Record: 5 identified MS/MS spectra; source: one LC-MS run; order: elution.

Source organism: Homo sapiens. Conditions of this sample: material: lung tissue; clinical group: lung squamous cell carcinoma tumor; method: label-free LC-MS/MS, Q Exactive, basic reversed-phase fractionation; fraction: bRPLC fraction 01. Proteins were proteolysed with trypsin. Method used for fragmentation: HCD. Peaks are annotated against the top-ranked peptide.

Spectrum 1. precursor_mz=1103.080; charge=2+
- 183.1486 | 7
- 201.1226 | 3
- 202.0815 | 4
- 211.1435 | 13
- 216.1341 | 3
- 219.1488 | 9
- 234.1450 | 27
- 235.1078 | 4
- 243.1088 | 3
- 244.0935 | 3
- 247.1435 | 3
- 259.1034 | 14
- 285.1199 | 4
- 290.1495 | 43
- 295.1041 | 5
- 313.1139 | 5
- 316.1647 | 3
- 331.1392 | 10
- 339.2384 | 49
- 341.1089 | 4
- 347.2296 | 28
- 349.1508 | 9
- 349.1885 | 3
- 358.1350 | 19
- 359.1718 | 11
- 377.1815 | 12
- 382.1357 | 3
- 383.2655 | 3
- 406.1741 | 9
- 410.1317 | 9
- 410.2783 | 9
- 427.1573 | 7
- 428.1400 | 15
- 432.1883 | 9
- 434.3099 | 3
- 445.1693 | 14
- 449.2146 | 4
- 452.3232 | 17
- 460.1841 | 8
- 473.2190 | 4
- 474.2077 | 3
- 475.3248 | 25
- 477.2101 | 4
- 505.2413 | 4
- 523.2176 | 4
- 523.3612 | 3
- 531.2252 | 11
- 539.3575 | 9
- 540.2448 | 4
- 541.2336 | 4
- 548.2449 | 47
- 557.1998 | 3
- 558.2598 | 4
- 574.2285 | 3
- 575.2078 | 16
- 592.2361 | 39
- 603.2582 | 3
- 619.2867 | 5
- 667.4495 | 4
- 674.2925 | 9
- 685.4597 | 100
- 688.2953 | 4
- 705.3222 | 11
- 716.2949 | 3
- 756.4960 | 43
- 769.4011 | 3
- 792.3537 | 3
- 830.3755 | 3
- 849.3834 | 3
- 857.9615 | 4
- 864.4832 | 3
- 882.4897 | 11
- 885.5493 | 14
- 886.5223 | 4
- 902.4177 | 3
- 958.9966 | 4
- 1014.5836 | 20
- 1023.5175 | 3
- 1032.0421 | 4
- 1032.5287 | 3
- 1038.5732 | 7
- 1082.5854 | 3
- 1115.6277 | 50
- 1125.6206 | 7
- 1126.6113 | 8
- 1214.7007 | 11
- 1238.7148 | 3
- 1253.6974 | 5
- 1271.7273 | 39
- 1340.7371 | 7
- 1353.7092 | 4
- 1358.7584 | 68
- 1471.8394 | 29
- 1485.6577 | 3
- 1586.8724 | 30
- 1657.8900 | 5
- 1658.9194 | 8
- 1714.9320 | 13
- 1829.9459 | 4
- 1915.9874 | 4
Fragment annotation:
| m/z | ion |
|---|---|
| 234.1450 | y2 +SK |
| 347.2296 | y3 +L |
| 475.3248 | y4 +K |
| 685.4597 | y6 +PL |
| 756.4960 | y7 +A |
| 885.5493 | y8 +E |
| 1014.5836 | y9 +E |
| 1115.6277 | y10 +T |
| 1214.7007 | y11 +V |
| 1271.7273 | y12 +G |
| 1358.7584 | y13 +S |
| 1471.8394 | y14 +L |
| 1586.8724 | y15 +D |
| 1657.8900 | y16 +A |
| 1714.9320 | y17 +G |
| 857.9615 | y17^2+ |
| 1915.9874 | y19 +SN |
| 1032.0421 | y20^2+ +F |
| 290.1495 | b2 +[Carbamyl]-VF |
| 377.1815 | b3 +S |
| 548.2449 | b5 +NG |
| 619.2867 | b6 +A |
| 216.1341 | y2-H2O |
| 667.4495 | y6-H2O |
| 1253.6974 | y12-H2O |
| 1340.7371 | y13-H2O |
| 1023.5175 | y20-NH3^2+ |
| 359.1718 | b3-H2O |
| 473.2190 | b4-H2O |
| 474.2077 | b4-NH3 |
| 531.2252 | b5-NH3 |
| 716.2949 | b7-H2O |
| 830.3755 | b8-NH3 |
| 349.1885 | a3 |
| 183.1486 | int(PL-CO) |
| 201.1226 | int(LS) |
| 202.0815 | int(SN) |
| 211.1435 | int(PL) |
| 235.1078 | int(FS) |
| 243.1088 | int(NGA) |
| 244.0935 | int(GAD) |
| 259.1034 | int(SNG) |
| 331.1392 | int(FSN-H2O) |
| 339.2384 | int(PLK) |
| 349.1508 | int(FSN) |
| 358.1350 | int(NGAD) |
| 406.1741 | int(FSNG) |
| 410.2783 | int(APLK) |
| 452.3232 | int(PLKL) |
| 539.3575 | int(PLKLS) |
Suggested sequence: [Carbamyl]-VFSNGADLSGVTEEAPLKLSK, 90%
Elemental formula: C96H157N25O34 | From protein: Alpha-1-antitrypsin (SERPINA1, P01009) | Protein's organism: Homo sapiens | Residues the ladder does not order: P16-L17, S20-K21

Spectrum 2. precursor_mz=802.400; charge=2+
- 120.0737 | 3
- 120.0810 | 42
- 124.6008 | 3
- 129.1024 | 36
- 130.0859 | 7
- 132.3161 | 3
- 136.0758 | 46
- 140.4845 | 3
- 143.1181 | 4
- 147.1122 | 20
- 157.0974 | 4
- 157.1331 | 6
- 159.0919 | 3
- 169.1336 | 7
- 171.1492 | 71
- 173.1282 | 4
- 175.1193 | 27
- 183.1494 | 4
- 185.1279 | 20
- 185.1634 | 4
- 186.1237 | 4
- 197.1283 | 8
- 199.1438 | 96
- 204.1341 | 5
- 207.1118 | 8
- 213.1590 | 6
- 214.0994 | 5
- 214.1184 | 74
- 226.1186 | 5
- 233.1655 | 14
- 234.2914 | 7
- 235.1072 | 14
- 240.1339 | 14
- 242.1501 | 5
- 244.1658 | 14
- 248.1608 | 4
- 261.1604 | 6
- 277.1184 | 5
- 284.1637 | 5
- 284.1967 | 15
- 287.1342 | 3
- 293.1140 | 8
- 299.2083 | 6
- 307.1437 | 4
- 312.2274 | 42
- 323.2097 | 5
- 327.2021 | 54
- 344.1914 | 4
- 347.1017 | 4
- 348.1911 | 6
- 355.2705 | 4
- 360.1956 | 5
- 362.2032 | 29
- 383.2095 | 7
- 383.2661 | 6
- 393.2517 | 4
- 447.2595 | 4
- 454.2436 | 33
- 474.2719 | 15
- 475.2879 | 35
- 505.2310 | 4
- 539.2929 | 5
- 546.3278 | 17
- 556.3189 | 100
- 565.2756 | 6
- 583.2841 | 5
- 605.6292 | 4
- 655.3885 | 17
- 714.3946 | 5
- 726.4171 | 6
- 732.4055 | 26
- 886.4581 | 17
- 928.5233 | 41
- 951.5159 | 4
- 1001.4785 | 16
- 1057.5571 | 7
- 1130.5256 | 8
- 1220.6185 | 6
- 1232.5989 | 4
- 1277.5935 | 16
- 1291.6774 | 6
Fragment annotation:
| m/z | ion |
|---|---|
| 175.1193 | y1 +R |
| 360.1956 | y3 +AN |
| 556.3189 | y5 +PV |
| 655.3885 | y6 +V |
| 726.4171 | y7 +A |
| 886.4581 | y8 +C[Carbamidomethyl] |
| 1001.4785 | y9 +D |
| 1130.5256 | y10 +E |
| 1277.5935 | y11 +F |
| 214.1184 | b2 +[Carbamyl]-AV |
| 327.2021 | b3 +I |
| 474.2719 | b4 +F |
| 539.2929 | y5-NH3 |
| 186.1237 | a2 |
| 299.2083 | a3 |
| 347.1017 | int(DC[Carbamidomethyl]A) |
| 505.2310 | int(IFED) |
| 120.0810 | Imm-F |
Suggested sequence: [Carbamyl]-AVIFEDC[Carbamidomethyl]AVPVANR, 99%
Elemental formula: C69H110N20O22S | From protein: Isobutyryl-CoA dehydrogenase, mitochondrial (ACAD8, Q9UKU7) | Protein's organism: Homo sapiens | Residues the ladder does not order: A1-V2, P10-V11, A12-N13

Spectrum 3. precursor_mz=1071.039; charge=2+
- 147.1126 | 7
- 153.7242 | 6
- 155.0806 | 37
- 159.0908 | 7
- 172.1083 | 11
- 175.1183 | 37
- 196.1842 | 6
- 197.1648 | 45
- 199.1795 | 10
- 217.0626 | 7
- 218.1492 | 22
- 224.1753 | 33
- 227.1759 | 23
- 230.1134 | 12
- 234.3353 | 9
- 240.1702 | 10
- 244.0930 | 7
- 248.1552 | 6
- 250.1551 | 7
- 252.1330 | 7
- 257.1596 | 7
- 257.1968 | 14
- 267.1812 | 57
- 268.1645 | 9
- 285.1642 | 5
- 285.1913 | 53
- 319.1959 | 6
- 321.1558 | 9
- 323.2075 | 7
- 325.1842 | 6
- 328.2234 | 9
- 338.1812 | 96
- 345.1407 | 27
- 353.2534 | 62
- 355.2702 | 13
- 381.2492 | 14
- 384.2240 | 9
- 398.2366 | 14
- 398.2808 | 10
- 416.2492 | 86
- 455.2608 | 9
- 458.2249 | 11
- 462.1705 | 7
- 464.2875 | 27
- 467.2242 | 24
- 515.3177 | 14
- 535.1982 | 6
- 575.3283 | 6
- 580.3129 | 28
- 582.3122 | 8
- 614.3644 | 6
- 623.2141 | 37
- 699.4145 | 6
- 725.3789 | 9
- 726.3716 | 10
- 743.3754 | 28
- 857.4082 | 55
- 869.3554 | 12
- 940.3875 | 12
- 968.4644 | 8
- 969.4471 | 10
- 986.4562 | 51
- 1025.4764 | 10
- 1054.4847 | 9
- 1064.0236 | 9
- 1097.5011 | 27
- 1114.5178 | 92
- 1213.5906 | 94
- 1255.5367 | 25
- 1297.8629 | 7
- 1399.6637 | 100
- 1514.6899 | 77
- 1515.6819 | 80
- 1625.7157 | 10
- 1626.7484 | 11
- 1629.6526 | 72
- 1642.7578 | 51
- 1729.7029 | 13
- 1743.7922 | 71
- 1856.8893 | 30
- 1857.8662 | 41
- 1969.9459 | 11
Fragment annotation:
| m/z | ion |
|---|---|
| 175.1183 | y1 +R |
| 338.1812 | y2 +Y |
| 467.2242 | y3 +E |
| 580.3129 | y4 +L |
| 743.3754 | y5 +Y |
| 857.4082 | y6 +N |
| 986.4562 | y7 +E |
| 1114.5178 | y8 +Q |
| 1213.5906 | y9 +V |
| 1399.6637 | y10 +W |
| 1514.6899 | y11 +D |
| 1642.7578 | y12 +Q |
| 1743.7922 | y13 +T |
| 1856.8893 | y14 +L |
| 1969.9459 | y15 +L |
| 172.1083 | b1 +[Carbamyl]-K |
| 285.1913 | b2 +L |
| 398.2808 | b3 +L |
| 321.1558 | y2-NH3 |
| 968.4644 | y7-H2O |
| 969.4471 | y7-NH3 |
| 1097.5011 | y8-NH3 |
| 1625.7157 | y12-NH3 |
| 267.1812 | b2-H2O |
| 268.1645 | b2-NH3 |
| 381.2492 | b3-NH3 |
| 725.3789 | b6-NH3 |
| 257.1968 | a2 |
| 199.1795 | int(LL-CO) |
| 227.1759 | int(LL) |
| 230.1134 | int(TQ) |
| 244.0930 | int(QD) |
| 328.2234 | int(LLT) |
| 345.1407 | int(TQD) |
| 458.2249 | int(LTQD) |
| 159.0908 | Imm-W |
| 1515.6819 | y11 M+1 |
Suggested sequence: [Carbamyl]-KLLTQDWVQENYLEYR, 99%
Elemental formula: C97H145N25O30 | Residues the ladder does not order: none

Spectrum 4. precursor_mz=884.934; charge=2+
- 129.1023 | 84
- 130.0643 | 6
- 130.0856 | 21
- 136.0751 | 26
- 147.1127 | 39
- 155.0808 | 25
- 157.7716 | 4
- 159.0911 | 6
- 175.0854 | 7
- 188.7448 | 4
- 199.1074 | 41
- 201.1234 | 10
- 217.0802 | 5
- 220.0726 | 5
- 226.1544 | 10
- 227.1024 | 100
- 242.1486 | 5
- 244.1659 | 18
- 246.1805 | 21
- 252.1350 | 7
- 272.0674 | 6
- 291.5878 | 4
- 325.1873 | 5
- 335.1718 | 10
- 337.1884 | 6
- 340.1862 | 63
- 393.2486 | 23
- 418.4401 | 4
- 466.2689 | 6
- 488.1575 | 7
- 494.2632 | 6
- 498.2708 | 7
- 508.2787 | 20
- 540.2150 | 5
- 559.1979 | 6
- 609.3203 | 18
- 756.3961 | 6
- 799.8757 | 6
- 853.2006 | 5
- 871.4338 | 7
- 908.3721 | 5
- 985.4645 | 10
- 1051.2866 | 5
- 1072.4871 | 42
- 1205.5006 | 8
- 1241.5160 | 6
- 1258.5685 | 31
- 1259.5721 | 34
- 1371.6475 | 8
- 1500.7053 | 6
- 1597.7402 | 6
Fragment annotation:
| m/z | ion |
|---|---|
| 147.1127 | y1 +K |
| 246.1805 | y2 +V |
| 393.2486 | y3 +F |
| 508.2787 | y4 +D |
| 609.3203 | y5 +T |
| 756.3961 | y6 +F |
| 985.4645 | y8 +DN |
| 1072.4871 | y9 +S |
| 1258.5685 | y10 +W |
| 1371.6475 | y11 +L |
| 1500.7053 | y12 +E |
| 1597.7402 | y13 +P |
| 129.1023 | y1-H2O |
| 130.0856 | y1-NH3 |
| 252.1350 | b2-NH3 |
| 494.2632 | b4-NH3 |
| 340.1862 | int(PEL) |
| 159.0911 | Imm-W |
| 1259.5721 | y10 M+1 |
Suggested sequence: [Carbamyl]-KPELWSDNFTDFVK, 99%
Elemental formula: C82H117N19O25 | From protein: Serine/threonine-protein kinase 4 (STK4, Q13043) | Protein's organism: Homo sapiens | Residues the ladder does not order: D7-N8

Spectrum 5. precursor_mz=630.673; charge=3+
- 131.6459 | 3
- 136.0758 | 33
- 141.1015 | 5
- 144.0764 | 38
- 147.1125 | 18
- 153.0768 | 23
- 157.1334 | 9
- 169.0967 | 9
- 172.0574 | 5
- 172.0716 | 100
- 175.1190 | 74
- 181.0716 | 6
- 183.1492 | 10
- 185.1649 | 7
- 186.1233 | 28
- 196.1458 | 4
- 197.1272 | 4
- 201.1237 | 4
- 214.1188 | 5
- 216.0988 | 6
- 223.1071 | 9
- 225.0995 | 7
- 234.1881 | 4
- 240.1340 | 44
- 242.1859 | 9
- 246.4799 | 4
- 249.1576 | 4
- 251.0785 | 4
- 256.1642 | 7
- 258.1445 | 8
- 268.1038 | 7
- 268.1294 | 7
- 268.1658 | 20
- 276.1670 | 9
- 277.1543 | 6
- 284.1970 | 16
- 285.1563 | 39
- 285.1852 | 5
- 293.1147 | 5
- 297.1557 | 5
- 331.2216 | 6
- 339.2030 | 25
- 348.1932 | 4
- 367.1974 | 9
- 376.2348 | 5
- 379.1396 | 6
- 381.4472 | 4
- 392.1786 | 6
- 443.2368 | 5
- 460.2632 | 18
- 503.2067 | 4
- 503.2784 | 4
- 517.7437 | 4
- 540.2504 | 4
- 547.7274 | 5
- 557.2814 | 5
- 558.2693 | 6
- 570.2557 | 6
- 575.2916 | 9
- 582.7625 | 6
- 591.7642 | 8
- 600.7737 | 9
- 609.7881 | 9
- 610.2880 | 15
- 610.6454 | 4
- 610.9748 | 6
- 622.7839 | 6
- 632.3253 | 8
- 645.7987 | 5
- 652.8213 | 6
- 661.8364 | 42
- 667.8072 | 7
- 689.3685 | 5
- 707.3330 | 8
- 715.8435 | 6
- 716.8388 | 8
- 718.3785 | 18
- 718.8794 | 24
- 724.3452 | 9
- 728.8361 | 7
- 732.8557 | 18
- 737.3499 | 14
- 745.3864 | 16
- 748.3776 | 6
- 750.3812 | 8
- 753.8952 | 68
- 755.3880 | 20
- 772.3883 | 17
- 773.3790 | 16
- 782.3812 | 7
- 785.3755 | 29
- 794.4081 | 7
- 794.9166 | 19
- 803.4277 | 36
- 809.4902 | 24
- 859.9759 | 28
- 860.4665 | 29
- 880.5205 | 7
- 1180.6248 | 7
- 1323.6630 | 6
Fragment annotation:
| m/z | ion |
|---|---|
| 175.1190 | y1 +R |
| 331.2216 | y2 +R |
| 460.2632 | y3 +E |
| 575.2916 | y4 +D |
| 661.8364 | y10^2+ |
| 718.3785 | y11^2+ +I |
| 753.8952 | y12^2+ +A |
| 803.4277 | y13^2+ +V |
| 859.9759 | y14^2+ +L |
| 172.0716 | b1 +[Carbamyl]-Q |
| 285.1563 | b2 +L |
| 860.4665 | b7 |
| 443.2368 | y3-NH3 |
| 557.2814 | y4-H2O |
| 558.2693 | y4-NH3 |
| 652.8213 | y10-H2O^2+ |
| 745.3864 | y12-NH3^2+ |
| 794.9166 | y13-NH3^2+ |
| 268.1294 | b2-NH3 |
| 367.1974 | b3-NH3 |
| 144.0764 | a1 |
| 242.1859 | int(LK) |
| 249.1576 | int(IY-CO) |
| 277.1543 | int(IY) |
| 284.1970 | int(LVA) |
| 293.1147 | int(YE) |
| 348.1932 | int(AIY) |
| 392.1786 | int(YEV) |
| 136.0758 | Imm-Y |
| 718.8794 | y11^2+ M+1 |
Suggested sequence: [Carbamyl]-QLVAIYEVLKDDERR, 99%
Elemental formula: C82H136N24O27 | From protein: DnaJ homolog subfamily C member 1 (DNAJC1, Q96KC8) | Protein's organism: Homo sapiens | Residues the ladder does not order: Y6-E7, V8-D11